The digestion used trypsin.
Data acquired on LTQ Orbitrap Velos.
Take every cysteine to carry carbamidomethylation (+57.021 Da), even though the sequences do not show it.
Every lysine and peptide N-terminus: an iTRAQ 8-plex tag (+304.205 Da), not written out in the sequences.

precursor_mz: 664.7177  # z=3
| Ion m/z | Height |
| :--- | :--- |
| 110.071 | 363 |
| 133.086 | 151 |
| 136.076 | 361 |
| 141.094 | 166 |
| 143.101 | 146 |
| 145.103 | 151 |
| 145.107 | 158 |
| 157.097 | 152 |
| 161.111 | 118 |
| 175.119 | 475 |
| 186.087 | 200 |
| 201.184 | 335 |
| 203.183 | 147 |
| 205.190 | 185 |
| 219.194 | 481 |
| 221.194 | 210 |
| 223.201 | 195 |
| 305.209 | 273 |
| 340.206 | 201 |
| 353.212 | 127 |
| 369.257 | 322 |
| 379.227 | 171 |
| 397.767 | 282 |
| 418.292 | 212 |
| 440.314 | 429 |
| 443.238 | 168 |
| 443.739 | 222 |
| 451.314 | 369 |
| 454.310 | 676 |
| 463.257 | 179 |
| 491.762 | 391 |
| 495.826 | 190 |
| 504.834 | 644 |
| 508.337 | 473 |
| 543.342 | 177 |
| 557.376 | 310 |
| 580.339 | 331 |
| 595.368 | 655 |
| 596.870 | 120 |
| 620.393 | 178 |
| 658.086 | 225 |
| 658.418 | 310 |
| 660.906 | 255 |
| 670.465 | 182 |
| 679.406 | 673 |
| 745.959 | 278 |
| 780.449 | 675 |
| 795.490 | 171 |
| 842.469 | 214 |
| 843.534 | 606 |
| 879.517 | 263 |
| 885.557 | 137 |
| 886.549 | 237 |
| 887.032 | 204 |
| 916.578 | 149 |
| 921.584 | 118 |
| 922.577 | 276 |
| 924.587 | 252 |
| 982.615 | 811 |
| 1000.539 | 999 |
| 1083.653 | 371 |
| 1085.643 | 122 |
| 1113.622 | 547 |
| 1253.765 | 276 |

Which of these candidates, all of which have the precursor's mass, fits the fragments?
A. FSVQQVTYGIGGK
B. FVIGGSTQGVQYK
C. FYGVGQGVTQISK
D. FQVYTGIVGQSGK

D; FQVYTGIVGQSGK. Matched b and y ion counts: 2 for A, 1 for B, 2 for C and 10 for D.

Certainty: almost certain, 99%
What each peak is: 136.076 -> immonium Y, 305.209 -> whole tag, 353.212 -> y4-H2O++, 451.314 -> y1, 508.337 -> y2, 580.339 -> b2, 595.368 -> y3, 679.406 -> b3, 780.449 -> y5, 842.469 -> b4, 879.517 -> y6, 1000.539 -> b6, 1113.622 -> b7